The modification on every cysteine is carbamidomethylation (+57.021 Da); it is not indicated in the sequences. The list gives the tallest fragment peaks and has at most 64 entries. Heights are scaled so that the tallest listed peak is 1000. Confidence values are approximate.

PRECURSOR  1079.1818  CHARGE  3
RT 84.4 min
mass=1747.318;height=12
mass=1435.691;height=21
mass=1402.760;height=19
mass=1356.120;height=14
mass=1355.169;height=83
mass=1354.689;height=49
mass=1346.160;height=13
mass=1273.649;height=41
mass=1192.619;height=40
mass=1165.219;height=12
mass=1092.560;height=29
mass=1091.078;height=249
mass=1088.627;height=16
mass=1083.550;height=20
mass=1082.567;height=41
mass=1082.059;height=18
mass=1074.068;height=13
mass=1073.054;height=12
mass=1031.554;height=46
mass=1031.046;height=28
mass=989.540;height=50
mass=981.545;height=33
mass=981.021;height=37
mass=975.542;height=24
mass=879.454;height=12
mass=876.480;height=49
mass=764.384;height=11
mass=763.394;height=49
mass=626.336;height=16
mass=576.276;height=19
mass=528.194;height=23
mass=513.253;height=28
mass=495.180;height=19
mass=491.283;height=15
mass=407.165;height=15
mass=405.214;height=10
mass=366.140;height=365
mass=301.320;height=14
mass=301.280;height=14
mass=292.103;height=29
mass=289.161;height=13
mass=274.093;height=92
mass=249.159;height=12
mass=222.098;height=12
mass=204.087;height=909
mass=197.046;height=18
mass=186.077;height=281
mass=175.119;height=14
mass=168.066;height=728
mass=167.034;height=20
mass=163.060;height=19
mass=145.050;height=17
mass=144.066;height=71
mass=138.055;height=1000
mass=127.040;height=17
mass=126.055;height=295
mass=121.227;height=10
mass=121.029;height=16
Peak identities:
ion	m/z
ox HexNAc fragment	138.055
ox HexNAc fragment	144.066
ox HexNAc-2H2O	168.066
y1	175.119
ox HexNAc-H2O	186.077
ox HexNAc	204.087
y2	289.161
ox HexHexNAc	366.140
y4	513.253
ox Hex2HexNAc	528.194
b5	576.276
y5	626.336
y6	763.394
y7	876.480
y8	975.542
Y0^2	989.540
y9	1088.627
Y1^2	1091.078
Y2^2	1192.619
Y3^2	1273.649
Y5^2	1435.691
Assignment: NSFNISNLLVLHLSHNR plus an N-glycan near 1257 Da; its composition is open 0.90
Precursor neutral mass: 3234.524 Da

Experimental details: Derived from Homo sapiens. Conditions of this sample: material: articular cartilage; clinical group: normal (Collins grade 0-1); treatment: no treatment; time: 21 days culture; medium: low-glucose phenol red-free DMEM. Proteins were digested with trypsin. Note that the data were acquired on Q Exactive HF-X with HCD fragmentation.